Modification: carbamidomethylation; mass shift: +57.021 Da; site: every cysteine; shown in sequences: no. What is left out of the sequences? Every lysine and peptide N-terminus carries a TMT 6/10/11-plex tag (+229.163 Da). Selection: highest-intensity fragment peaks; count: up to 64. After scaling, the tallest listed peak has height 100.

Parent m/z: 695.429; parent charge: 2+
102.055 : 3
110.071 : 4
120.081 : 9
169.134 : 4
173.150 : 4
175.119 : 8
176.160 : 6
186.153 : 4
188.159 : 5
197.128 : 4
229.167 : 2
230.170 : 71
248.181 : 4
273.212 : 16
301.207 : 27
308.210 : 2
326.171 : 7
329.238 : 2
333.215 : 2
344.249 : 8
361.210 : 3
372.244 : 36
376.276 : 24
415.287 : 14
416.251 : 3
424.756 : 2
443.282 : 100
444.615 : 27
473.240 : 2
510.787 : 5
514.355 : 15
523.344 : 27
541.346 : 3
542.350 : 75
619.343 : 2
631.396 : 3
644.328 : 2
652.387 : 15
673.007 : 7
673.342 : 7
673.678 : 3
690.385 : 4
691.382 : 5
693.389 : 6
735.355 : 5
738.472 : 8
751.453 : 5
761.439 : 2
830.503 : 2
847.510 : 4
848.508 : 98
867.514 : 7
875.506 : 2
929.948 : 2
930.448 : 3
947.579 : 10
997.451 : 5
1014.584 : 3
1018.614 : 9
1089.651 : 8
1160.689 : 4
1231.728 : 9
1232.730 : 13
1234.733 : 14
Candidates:
  AAAVPVEFK (very strong, 99%)
PTMs: only the fixed ones
Matched intensity: 77%
Bonds covered: 8 of 8
Neutral mass: 1388.843 Da
Stretches of unproven order: none
Ion assignments: y1+ (376.276) | y2+ (523.344) | y3+ (652.387) | y4+ (751.453) | y5+ (848.508) | y5++ (424.756) | y6+ (947.579) | y7+ (1018.614) | y8+ (1089.651) | b1+ (301.207) | b2+ (372.244) | b3+ (443.282) | b4+ (542.350) | b6+ (738.472) | b7+ (867.514) | b8+ (1014.584) | y5-H2O+ (830.503) | a1+ (273.212) | a2+ (344.249) | a3+ (415.287) | a4+ (514.355) | internal VP-CO (169.134) | internal VP (197.128) | internal PVE (326.171) | internal PVEF (473.240) | immonium E (102.055) | immonium F (120.081) | whole tag (230.170)

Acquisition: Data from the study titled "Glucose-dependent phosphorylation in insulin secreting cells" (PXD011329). Species of origin: Rattus norvegicus. The study asks how glucose stimulation changes protein phosphorylation and kinase activity over time in insulin-secreting rat beta-cells. INS-1E cells were exposed to high glucose (16.7 mM) or kept at low glucose (2.5 mM) for 5, 30 and 60 min. Samples were TMT10plex-multiplexed, so each run holds several conditions, and both phospho-enriched and non-enriched fractions were analysed. Conditions of this sample: strain: INS-1E; material: cell lysate; medium: Krebs-Ringer bicarbonate HEPES buffer; multiplexed conditions: high glucose 16.7 mM and low glucose 2.5 mM at 5, 30 and 60 min. Proteolysis: trypsin. Instrument | LTQ Orbitrap Elite.